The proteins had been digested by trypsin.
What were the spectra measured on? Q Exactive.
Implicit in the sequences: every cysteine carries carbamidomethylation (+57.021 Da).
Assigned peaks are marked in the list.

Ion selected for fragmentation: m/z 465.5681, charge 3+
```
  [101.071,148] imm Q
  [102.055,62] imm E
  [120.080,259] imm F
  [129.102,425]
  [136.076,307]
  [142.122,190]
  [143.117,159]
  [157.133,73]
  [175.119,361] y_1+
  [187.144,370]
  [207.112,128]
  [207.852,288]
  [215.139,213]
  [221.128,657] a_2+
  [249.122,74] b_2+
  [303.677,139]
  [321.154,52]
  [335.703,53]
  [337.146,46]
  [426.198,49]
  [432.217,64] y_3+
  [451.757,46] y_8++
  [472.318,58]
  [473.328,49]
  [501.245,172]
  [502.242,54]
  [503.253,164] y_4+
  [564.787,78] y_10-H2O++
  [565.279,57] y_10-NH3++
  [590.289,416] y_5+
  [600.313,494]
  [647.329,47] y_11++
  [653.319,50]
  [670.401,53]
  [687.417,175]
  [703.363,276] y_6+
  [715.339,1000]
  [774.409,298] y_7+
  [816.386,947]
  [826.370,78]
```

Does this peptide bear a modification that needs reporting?
No, none.

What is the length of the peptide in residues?
12 amino acid residues.

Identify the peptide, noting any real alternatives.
{"TFEDKALSAQER": "secure"}
Probably mixed in: ITDVYYR, charge 2, m/z 465.24; its peaks: b_2+ 215.139, y_3+ 501.245, y_4+ 600.313, y_5+ 715.339, y_6+ 816.386